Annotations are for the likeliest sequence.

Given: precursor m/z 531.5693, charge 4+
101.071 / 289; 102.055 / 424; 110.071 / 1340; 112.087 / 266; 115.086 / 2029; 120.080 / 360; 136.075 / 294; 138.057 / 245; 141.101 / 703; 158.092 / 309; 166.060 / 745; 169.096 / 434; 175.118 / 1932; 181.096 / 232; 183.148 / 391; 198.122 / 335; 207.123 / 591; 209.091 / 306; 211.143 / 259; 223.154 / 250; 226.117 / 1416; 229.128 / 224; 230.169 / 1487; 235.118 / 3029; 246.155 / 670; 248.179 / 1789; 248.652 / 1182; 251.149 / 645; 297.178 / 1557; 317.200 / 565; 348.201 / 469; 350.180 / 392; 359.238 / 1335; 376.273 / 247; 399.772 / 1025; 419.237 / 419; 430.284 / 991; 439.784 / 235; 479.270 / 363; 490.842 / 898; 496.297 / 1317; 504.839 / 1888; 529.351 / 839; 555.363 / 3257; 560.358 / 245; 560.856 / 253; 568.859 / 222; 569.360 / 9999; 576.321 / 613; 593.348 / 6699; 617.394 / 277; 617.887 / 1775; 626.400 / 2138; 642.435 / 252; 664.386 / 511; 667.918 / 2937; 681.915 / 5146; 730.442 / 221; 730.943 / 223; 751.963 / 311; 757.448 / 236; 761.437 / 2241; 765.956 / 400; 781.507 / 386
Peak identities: 175.118 (y1) | 246.155 (y2) | 359.238 (y3) | 496.297 (y4) | 248.652 (y4²⁺) | 593.348 (y5) | 297.178 (y5²⁺) | 664.386 (y6) | 761.437 (y7) | 317.200 (b1) | 430.284 (b2) | 529.351 (b3) | 642.435 (b4) | 399.772 (b5²⁺) | 504.839 (b7²⁺) | 569.360 (b8²⁺) | 617.887 (b9²⁺) | 681.915 (b10²⁺) | 730.442 (b11²⁺) | 765.956 (b12²⁺) | 158.092 (y1-NH3) | 229.128 (y2-NH3) | 479.270 (y4-NH3) | 576.321 (y5-NH3) | 781.507 (b5-NH3) | 439.784 (b6-NH3²⁺) | 560.358 (b8-H2O²⁺) | 757.448 (b12-NH3²⁺) | 141.101 (int(PA-CO)) | 169.096 (int(PA)) | 183.148 (int(PL-CO)) | 198.122 (int(PQ-CO)) | 207.123 (int(PH-CO)) | 211.143 (int(PL)) | 223.154 (int(HL-CO)) | 226.117 (int(PQ)) | 235.118 (int(PH)) | 251.149 (int(HL)) | 348.201 (int(PHL)) | 419.237 (int(APHL)) | 101.071 (imm Q) | 102.055 (imm E) | 110.071 (imm H) | 112.087 (imm R-NH3) | 230.169 (whole tag) | 560.856 (b8-H2O²⁺+i) | 730.943 (b11²⁺+i)
Interpretation: (tmt)-SIVIRPLEPQPAPHLAR
Reliability: 0.99
Also possible: none
Mods: a TMT 6/10/11-plex tag on the N-terminus
Precursor error: -4.6 ppm
Cleavages seen: 15 of 16
Protein match: 116 kDa U5 small nuclear ribonucleoprotein component (Eftud2, O08810)
Protein positions: 914-930
Protein's organism: Mus musculus
Neutral mass: 2122.248 Da
Residues the ladder does not order: P6-L7

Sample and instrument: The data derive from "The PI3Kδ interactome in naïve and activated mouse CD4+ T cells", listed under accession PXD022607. Sample: Mus musculus. The peptides come from proteins digested with trypsin. Peptides were fragmented with HCD and the spectra were recorded on Q Exactive Plus.